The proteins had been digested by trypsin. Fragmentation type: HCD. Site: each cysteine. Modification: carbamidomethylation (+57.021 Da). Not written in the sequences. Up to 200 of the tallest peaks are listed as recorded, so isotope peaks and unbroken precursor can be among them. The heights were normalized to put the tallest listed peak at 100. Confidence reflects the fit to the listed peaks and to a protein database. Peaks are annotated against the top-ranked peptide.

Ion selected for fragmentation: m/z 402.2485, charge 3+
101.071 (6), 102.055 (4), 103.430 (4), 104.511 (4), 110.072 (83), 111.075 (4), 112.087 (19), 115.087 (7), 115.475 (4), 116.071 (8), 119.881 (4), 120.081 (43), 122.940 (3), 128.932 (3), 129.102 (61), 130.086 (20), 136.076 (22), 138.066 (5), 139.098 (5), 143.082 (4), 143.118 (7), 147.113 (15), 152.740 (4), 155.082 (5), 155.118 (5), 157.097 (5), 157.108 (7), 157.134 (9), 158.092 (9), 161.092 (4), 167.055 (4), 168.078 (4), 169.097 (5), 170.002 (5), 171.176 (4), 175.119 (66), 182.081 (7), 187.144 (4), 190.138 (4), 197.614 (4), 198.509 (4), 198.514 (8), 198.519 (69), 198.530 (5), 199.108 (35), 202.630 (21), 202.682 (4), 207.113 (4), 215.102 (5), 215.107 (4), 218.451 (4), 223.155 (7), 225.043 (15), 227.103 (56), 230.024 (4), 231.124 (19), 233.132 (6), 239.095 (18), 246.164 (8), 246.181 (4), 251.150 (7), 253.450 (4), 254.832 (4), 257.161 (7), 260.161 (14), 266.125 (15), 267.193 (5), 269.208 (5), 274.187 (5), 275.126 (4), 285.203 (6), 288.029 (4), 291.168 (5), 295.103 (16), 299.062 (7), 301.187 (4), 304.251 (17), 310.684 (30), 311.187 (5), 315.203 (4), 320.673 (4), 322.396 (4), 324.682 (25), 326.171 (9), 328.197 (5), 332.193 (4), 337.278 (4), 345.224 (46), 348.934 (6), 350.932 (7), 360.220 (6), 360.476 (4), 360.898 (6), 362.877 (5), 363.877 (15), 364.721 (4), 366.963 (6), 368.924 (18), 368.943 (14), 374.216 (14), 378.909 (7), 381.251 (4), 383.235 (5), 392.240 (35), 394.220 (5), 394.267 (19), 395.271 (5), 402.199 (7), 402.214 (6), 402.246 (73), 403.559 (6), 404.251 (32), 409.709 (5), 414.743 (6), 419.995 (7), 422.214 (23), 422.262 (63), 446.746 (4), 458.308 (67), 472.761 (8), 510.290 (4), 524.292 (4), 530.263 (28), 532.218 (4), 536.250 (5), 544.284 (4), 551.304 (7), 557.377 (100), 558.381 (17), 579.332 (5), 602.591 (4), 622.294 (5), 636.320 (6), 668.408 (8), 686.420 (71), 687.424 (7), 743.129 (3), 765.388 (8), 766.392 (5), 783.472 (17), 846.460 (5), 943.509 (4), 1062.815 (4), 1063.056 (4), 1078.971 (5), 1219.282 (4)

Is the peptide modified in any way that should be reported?
None to report.

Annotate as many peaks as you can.
175.119 (y1); 274.187 (y2); 345.224 (y3); 458.308 (y4); 557.377 (y5); 686.420 (y6); 783.472 (y7); 392.240 (y7++); 285.203 (b2); 422.262 (b3); 260.161 (b4++); 324.682 (b5++); 374.216 (b6++); 157.108 (y1-H2O); 158.092 (y1-NH3); 257.161 (y2-NH3); 328.197 (y3-NH3); 668.408 (y6-H2O); 383.235 (y7-H2O++); 267.193 (b2-H2O); 404.251 (b3-H2O); 202.630 (b3-H2O++); 394.267 (a3); 402.246 (parent+++); 199.108 (int. PE-CO); 227.103 (int. PE); 326.171 (int. PEV); 510.290 (int. PEVLA); 102.055 (imm E); 110.072 (imm H); 112.087 (imm R-NH3); 111.075 (imm H isotope); 395.271 (a3 isotope); 558.381 (y5 isotope); 687.424 (y6 isotope)

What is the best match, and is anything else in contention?
RKHPEVLAVR
ID confidence: confident, 99%

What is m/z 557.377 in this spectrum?
m/z 557.377 is identified as y5, representing the last 5 residues (VLAVR), charge 1+.

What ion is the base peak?
The annotation at m/z 557.377 is y5, which stands for the last 5 residues (VLAVR), charge 1+.

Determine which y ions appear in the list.
y1, y2, y3, y4, y5, y6 and y7.